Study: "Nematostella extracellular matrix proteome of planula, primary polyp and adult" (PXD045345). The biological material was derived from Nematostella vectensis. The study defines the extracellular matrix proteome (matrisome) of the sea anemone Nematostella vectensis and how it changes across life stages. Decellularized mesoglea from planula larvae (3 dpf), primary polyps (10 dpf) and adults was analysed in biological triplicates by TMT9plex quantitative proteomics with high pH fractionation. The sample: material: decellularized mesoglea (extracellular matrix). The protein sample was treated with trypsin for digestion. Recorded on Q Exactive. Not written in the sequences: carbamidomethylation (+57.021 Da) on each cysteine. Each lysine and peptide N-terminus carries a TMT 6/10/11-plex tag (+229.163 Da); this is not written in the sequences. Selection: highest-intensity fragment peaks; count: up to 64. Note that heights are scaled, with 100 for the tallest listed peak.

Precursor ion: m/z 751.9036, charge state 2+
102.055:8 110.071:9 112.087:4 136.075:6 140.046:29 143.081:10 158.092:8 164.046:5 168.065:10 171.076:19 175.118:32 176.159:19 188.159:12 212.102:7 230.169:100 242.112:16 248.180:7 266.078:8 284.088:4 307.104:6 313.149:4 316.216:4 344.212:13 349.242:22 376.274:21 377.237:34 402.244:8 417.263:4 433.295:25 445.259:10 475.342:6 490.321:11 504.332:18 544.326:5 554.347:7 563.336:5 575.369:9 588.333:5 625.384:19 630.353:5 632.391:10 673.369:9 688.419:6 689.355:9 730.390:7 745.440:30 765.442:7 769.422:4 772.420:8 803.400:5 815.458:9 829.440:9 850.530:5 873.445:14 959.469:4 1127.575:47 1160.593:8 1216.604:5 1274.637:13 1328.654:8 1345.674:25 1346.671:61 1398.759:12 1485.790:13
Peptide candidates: {"NTVEAEVENLR": "90%"}
Elemental formula: C60[13C]4H108N17[15N]O23 | Precursor error: -0.9 ppm | Share of listed intensity explained: 26% | Cleavages seen: 7 of 10 | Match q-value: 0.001 | Taxon: Nematostella vectensis | Residues the ladder does not order: A5-E6, V7-E8, N9-L10
Identified fragments:
102.055 8 imm(E)
110.071 9 ?
112.087 4 imm(R-NH3)
136.075 6 ?
140.046 29 ?
143.081 10 ?
158.092 8 y1-NH3
164.046 5 ?
168.065 10 ?
171.076 19 ?
175.118 32 y1
176.159 19 ?
188.159 12 ?
212.102 7 ?
230.169 100 whole tag
242.112 16 ?
248.180 7 ?
266.078 8 ?
284.088 4 ?
307.104 6 ?
313.149 4 ?
316.216 4 a1
344.212 13 b1
349.242 22 ?
376.274 21 ?
377.237 34 ?
402.244 8 y3
417.263 4 a2
433.295 25 ?
445.259 10 b2
475.342 6 ?
490.321 11 ?
504.332 18 ?
544.326 5 b3
554.347 7 ?
563.336 5 ?
575.369 9 ?
588.333 5 ?
625.384 19 ?
630.353 5 y5
632.391 10 ?
673.369 9 b4
688.419 6 ?
689.355 9 ?
730.390 7 ?
745.440 30 ?
765.442 7 ?
769.422 4 ?
772.420 8 ?
803.400 5 ?
815.458 9 ?
829.440 9 ?
850.530 5 ?
873.445 14 b6
959.469 4 y8
1127.575 47 ?
1160.593 8 ?
1216.604 5 ?
1274.637 13 ?
1328.654 8 ?
1345.674 25 ?
1346.671 61 ?
1398.759 12 ?
1485.790 13 ?